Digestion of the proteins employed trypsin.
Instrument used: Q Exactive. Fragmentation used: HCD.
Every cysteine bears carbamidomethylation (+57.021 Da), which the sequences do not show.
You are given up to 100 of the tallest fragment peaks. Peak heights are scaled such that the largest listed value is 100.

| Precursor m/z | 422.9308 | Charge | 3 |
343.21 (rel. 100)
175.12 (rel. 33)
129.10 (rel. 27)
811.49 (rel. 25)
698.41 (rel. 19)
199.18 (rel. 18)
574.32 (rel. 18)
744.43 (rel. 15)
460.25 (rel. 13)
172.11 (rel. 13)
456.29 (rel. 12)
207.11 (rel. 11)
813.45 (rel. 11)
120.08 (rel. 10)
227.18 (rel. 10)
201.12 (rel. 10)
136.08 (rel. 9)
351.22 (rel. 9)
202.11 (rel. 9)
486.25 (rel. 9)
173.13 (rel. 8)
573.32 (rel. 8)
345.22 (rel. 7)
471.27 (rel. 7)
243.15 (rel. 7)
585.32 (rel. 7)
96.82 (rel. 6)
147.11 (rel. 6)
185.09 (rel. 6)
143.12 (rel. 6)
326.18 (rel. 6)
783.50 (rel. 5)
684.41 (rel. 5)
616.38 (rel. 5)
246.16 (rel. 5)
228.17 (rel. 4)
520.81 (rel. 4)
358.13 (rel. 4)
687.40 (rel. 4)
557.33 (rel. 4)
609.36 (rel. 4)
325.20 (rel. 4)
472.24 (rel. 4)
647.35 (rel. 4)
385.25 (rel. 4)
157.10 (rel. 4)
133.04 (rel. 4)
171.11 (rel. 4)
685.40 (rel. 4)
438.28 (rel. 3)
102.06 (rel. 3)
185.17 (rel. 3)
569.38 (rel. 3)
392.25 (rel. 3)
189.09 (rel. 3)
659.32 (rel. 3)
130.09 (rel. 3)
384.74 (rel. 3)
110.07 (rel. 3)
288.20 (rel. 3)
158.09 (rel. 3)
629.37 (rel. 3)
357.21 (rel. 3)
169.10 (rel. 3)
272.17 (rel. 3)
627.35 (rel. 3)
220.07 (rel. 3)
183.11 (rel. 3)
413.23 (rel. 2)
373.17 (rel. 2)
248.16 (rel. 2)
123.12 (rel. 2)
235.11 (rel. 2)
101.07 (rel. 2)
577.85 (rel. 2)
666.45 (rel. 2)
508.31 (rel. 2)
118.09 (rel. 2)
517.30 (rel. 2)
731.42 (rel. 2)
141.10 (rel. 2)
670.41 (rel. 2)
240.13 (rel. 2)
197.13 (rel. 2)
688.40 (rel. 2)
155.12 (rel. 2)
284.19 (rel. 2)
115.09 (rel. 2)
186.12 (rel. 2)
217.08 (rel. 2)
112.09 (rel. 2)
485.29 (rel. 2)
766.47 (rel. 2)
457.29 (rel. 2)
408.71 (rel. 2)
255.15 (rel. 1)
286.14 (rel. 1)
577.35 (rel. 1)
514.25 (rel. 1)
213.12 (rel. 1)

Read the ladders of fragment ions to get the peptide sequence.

The 3+ precursor ion, m/z 422.9308, has neutral mass 1265.771 Da.

y-ion ladder, read starting at the C-terminus, from H2O plus a proton (19.018):
y1 175.12: +156.10 = R
y2 246.16: +71.04 = A
y3 343.21: +97.05 = P
y4 456.29: +113.08 = L/I
y5 569.38: +113.09 = L/I
y6 684.41: +115.03 = D
y7 813.45: +129.04 = E
End of the y ladder to MH+: 453.33 = a stretch of undetermined residues

The b series goes from the N-terminus, and its starting value is a proton (1.007):
b2 227.18: +226.17 = tentatively L/I + L/I
b(n) 698.41: +471.23 = a stretch of undetermined residues
b(n) 811.49: +113.08 = L/I

Across the two ladders, b 227.18 to the complement of y 813.45: 227.16 = a gap, perhaps A + R, or K + V

Sequence with mass gaps: [226.17 Da][227.16 Da]EDLLPAR. Mass does not tell L from I, so L stands for either.

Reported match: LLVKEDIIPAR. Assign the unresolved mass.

226.17 Da is LL, whose residues add up to 226.168.
227.16 Da is VK, whose residues add up to 227.163.
Whole peptide: calculated 1265.771 Da, measured 1265.771.

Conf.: high, 99%
Ions assigned: [(175.12, "y(1)"), (246.16, "y(2)"), (343.21, "y(3)"), (172.11, "y(3)²⁺"), (456.29, "y(4)"), (569.38, "y(5)"), (684.41, "y(6)"), (813.45, "y(7)"), (471.27, "y(8)²⁺"), (520.81, "y(9)²⁺"), (577.35, "y(10)²⁺"), (227.18, "b(2)"), (698.41, "b(6)"), (811.49, "b(7)"), (158.09, "y(1)-NH3"), (325.20, "y(3)-H2O"), (326.18, "y(3)-NH3"), (438.28, "y(4)-H2O"), (199.18, "a(2)"), (670.41, "a(6)"), (783.50, "a(7)"), (141.10, "int PA-CO"), (169.10, "int PA"), (228.17, "int VK"), (357.21, "int VKE"), (373.17, "int KED"), (486.25, "int KEDI"), (102.06, "Imm-E"), (112.09, "Imm-R-NH3")]